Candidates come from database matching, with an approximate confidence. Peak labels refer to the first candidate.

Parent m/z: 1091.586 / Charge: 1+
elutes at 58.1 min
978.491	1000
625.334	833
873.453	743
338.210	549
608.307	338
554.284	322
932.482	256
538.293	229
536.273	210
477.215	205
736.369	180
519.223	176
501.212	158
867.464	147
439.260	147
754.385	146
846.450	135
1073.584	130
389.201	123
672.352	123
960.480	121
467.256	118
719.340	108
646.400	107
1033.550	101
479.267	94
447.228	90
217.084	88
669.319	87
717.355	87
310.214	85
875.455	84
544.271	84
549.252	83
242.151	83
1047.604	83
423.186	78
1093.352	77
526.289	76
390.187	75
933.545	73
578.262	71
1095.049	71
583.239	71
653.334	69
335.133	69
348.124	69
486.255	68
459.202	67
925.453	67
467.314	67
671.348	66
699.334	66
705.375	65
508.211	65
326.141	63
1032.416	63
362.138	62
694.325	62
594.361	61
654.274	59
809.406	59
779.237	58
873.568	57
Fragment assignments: 538.293 [y4] | 625.334 [y5 +S] | 754.385 [y6 +E] | 867.464 [y7 +L] | 338.210 [b3 +[Gln->pyro-Glu]-QLL] | 467.256 [b4 +E] | 554.284 [b5 +S] | 717.355 [b6 +Y] | 873.453 [b7 +R] | 960.480 [b8 +S] | 608.307 [y5-NH3] | 736.369 [y6-H2O] | 536.273 [b5-H2O] | 699.334 [b6-H2O] | 310.214 [a3] | 439.260 [a4] | 526.289 [a5] | 932.482 [a8] | 1073.584 [precursor-H2O] | 217.084 [int. ES]
Proposed sequence: [Gln->pyro-Glu]-QLLESYRSL [0.99]
Modified residues: cyclisation to pyroglutamate on the N-terminus | Chemical formula: C49H78N12O16 | Theoretical neutral mass: 1090.5659 Da | Bond coverage: 7 of 8 | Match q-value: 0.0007 | Protein match: 26S proteasome non-ATPase regulatory subunit 6 (PSMD6, Q15008) | Precursor neutral mass: 1090.579 Da | Residues the ladder does not order: Q1-L2

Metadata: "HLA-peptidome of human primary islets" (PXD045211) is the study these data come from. The sample was obtained from Homo sapiens. The sample: material: pancreatic islets; clinical group: non-diabetic donor; treatment: none (untreated); extract: HLA class I-bound peptides (W6/32 immunoprecipitation). Peptides analyzed as is, no protease digest. The mass spectrometer was timsTOF SCP.